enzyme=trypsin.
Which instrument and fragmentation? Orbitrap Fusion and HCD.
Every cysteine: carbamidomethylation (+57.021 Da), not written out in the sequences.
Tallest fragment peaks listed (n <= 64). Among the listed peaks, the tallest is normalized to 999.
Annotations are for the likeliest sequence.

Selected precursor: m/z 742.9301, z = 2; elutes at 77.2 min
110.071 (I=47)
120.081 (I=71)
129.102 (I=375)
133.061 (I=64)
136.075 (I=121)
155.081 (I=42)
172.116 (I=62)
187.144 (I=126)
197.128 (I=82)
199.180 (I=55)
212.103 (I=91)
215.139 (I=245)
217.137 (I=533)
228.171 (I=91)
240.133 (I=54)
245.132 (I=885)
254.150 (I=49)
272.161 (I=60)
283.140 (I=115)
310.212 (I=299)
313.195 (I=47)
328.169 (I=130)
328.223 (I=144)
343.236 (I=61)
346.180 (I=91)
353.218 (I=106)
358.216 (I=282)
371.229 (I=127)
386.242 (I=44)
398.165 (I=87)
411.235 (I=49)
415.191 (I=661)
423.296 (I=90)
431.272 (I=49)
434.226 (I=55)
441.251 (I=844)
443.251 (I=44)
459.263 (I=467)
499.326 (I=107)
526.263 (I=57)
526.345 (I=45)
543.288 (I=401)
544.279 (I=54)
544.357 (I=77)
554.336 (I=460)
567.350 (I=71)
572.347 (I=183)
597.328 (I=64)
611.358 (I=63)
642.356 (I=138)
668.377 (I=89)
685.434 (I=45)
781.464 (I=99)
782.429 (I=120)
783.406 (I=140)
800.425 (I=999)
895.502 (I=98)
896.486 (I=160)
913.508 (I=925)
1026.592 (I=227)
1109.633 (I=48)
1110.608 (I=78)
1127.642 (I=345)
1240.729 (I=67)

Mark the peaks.
* 133.061 = y1 +N
* 415.191 = y4 +PNA
* 543.288 = y5 +K
* 642.356 = y6 +V
* 800.425 = y8 +GT
* 913.508 = y9 +I
* 1026.592 = y10 +I
* 1127.642 = y11 +T
* 1240.729 = y12 +I
* 245.132 = b2 +ML
* 358.216 = b3 +I
* 459.263 = b4 +T
* 572.347 = b5 +I
* 685.434 = b6 +I
* 398.165 = y4-NH3
* 526.263 = y5-NH3
* 783.406 = y8-NH3
* 895.502 = y9-H2O
* 896.486 = y9-NH3
* 1109.633 = y11-H2O
* 1110.608 = y11-NH3
* 441.251 = b4-H2O
* 554.336 = b5-H2O
* 217.137 = a2
* 431.272 = a4
* 187.144 = IT-CO internal
* 197.128 = IT-H2O internal
* 212.103 = PN internal
* 215.139 = IT internal
* 228.171 = VK internal
* 254.150 = IGT-H2O internal
* 272.161 = IGT internal
* 283.140 = PNA internal
* 310.212 = LIT-H2O internal
* 328.223 = LIT internal
* 371.229 = IGTV internal
* 386.242 = GTVK internal
* 411.235 = KPNA internal

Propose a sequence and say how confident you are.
{"MLITIIGTVKPNAN": "very high, 99%"}

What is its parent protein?
Galectin-3 (Lgals3, P08699), residues 142 to 155; number of other genes with the same peptide: 2.